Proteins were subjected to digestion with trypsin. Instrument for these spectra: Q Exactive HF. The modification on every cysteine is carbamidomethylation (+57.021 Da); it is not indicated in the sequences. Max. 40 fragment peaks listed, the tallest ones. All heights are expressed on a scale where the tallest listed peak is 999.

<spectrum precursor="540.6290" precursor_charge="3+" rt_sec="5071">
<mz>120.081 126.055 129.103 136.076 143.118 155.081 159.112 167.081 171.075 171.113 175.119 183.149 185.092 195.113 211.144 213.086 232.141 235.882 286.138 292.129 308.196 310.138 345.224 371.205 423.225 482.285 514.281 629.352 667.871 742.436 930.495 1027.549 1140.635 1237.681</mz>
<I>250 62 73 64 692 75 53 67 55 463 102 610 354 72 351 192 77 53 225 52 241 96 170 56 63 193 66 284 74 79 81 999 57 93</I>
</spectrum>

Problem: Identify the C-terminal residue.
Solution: Arginine, symbol R.

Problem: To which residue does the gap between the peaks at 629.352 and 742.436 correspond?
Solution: It works out to 113.084, which fits leucine or isoleucine (L/I) (residue mass 113.084).

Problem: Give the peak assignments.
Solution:
120.081: imm(F)
143.118: a2
155.081: int(PG)
171.113: b2
175.119: y1
183.149: int(PL-CO)
185.092: int(DP-CO)
195.113: int(PP)
211.144: int(PL)
213.086: int(DP)
232.141: y2
286.138: b3
308.196: int(PPL)
310.138: int(DPP)
345.224: y3
423.225: int(DPPL)
482.285: y4
514.281: y9(2+)
629.352: y5
667.871: y12(2+)
742.436: y6
930.495: y8
1027.549: y9
1140.635: y10
1237.681: y11

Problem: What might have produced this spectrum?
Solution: VADPPLPGMIFHLGR 99%

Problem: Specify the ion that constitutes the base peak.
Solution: That's y9 at m/z 1027.549, in other words the last 9 residues (PGMIFHLGR), charge 1+.